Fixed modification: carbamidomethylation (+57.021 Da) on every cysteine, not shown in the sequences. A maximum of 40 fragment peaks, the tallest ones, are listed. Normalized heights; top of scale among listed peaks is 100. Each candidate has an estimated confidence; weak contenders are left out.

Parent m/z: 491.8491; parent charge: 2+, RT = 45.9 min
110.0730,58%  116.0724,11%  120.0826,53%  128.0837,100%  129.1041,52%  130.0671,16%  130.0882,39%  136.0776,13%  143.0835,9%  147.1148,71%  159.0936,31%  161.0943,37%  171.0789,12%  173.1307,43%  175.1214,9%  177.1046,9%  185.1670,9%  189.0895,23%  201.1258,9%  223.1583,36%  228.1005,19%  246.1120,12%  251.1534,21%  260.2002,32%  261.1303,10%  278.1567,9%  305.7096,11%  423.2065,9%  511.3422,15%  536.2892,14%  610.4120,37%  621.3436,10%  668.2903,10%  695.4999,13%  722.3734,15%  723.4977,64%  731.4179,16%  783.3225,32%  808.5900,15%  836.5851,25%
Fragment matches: 147.1148 y1+; 260.2002 y2+; 511.3422 b4+; 610.4120 b5+; 305.7096 b5++; 723.4977 b6+; 836.5851 b7+; 129.1041 y1-H2O+; 130.0882 y1-NH3+; 695.4999 a6+; 808.5900 a7+
Top hit: RIQLVLIK
Probability: 98%
Elemental formula: C46H87N13O10
Calculated mass: 981.6699 Da
Explained intensity: 36%
Bond coverage: 4 of 7
Protein match: SRPBCC domain-containing protein (RAK27_02930, A0AAW9JZM3)
Position in protein: 128-135
Residues the ladder does not order: R1-L4

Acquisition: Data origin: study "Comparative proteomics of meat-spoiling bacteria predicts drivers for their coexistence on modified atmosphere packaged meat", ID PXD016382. Recorded for this sample: material: bacterial cells; medium: meat simulation medium; time: exponential growth phase. Protein cleavage by trypsin. Measured on Q Exactive HF-X (HCD).